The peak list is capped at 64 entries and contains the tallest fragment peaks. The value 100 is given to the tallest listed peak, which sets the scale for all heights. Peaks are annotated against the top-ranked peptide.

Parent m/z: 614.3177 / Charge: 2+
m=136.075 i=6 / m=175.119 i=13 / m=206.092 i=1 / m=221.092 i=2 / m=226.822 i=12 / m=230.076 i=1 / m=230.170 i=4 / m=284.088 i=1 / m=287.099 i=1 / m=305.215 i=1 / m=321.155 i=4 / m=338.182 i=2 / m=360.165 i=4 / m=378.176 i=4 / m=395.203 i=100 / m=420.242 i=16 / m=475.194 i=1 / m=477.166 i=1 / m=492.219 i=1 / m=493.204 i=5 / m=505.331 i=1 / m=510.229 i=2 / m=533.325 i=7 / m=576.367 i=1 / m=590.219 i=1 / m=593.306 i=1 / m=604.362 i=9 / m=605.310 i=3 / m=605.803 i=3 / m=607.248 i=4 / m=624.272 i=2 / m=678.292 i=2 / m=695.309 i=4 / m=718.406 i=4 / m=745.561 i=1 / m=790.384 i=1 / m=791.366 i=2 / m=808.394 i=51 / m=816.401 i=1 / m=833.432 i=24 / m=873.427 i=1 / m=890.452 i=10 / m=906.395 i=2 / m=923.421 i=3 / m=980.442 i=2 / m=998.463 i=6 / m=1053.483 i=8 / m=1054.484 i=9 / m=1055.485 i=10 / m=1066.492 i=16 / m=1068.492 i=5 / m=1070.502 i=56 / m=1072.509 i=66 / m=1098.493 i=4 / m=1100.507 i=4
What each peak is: 136.075 (immonium Y) | 175.119 (y1) | 221.092 (internal-GY) | 230.076 (internal-ND) | 287.099 (internal-NDG) | 305.215 (cleaved tag) | 321.155 (y2-NH3) | 338.182 (y2) | 378.176 (y3-NH3) | 395.203 (y3) | 420.242 (b1) | 492.219 (y4-H2O) | 493.204 (y4-NH3) | 505.331 (a2) | 510.229 (y4) | 533.325 (b2) | 576.367 (a3) | 604.362 (b3) | 605.310 (parent-H2O 2+) | 605.803 (parent-NH3 2+) | 607.248 (y5-NH3) | 624.272 (y5) | 695.309 (y6) | 718.406 (b4) | 790.384 (y7-H2O) | 791.366 (y7-NH3) | 808.394 (y7) | 816.401 (b5-NH3) | 833.432 (b5) | 873.427 (b6-NH3) | 890.452 (b6)
Suggested sequence: (tmtpro)-DLANDGYR (near certain)
Calculated mass: 1226.6216 Da; Residues the ladder does not order: none

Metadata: Proteins were proteolysed with trypsin. Acquisition instrument: Orbitrap Fusion Lumos.